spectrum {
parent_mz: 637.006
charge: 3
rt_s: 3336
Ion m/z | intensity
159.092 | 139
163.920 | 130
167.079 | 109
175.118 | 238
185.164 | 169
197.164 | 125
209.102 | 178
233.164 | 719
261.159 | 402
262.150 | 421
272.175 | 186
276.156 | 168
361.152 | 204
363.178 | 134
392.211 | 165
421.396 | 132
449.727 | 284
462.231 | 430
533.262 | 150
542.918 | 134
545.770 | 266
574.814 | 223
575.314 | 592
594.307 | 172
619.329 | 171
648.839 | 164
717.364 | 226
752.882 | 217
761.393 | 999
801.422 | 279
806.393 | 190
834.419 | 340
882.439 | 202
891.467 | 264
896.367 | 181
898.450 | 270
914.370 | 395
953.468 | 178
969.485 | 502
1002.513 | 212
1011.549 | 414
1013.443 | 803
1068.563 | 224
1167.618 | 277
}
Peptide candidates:
- KLYAHEVVAHWIAESR 99%
Explained intensity: 54%
Bonds covered: 14 of 15
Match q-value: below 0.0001
Residues the ladder does not order: A13-E14
Fragment ions:
mz,ion
175.118,y1 +R
262.150,y2 +S
462.231,y4 +AE
575.314,y5 +I
761.393,y6 +W
898.450,y7 +H
449.727,y7^2
969.485,y8 +A
1068.563,y9 +V
1167.618,y10 +V
648.839,y11^2 +E
717.364,y12^2 +H
752.882,y13^2 +A
834.419,y14^2 +Y
594.307,y15^3 +L
1011.549,b9
574.814,b10^2 +H
882.439,y15-NH3^2
363.178,b6-NH3^2
209.102,internal-AH
159.092,immonium W

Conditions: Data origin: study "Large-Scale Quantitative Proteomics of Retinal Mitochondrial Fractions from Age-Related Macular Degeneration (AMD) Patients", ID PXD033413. The sample comes from Homo sapiens. Sample conditions: material: retinal pigment epithelium, organelle-enriched fraction; clinical group: no AMD (Minnesota Grading System stage 1). The protease here was trypsin. For these measurements the instrument was Orbitrap Fusion Lumos.